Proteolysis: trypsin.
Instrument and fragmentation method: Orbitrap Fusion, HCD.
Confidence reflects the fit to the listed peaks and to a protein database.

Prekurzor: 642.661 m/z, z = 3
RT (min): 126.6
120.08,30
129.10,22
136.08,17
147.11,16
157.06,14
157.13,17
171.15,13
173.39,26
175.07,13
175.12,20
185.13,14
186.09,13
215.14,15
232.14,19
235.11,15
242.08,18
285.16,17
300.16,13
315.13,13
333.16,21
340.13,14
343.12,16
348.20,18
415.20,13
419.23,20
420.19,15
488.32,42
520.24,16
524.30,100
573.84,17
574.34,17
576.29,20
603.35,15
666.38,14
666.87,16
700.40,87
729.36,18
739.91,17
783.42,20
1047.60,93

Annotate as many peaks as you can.
175.12	y1
488.32	y4
603.35	y5
700.40	y6
419.23	y7^2
1047.60	y9
524.30	y9^2
573.84	y10^2
666.38	y12^2
739.91	y13^2
783.42	y14^2
242.08	b3-H2O
343.12	b4-H2O
175.07	a2
186.09	internal-NA
235.11	internal-SF
285.16	internal-NAV
333.16	internal-FNA
348.20	internal-PLH
420.19	internal-SFNA
120.08	immonium F
574.34	y10^2 13C
666.87	y12^2 13C

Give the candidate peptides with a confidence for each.
DSGTSFNAVPLHPN[Deamidated]TVLR (prob. 99%)

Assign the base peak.
m/z 524.30 is y9^2: the last 9 residues (PLHPNTVLR), charge 2+.

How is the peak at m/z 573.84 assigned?
That peak, m/z 573.84, is y10^2: the last 10 residues (VPLHPNTVLR), charge 2+.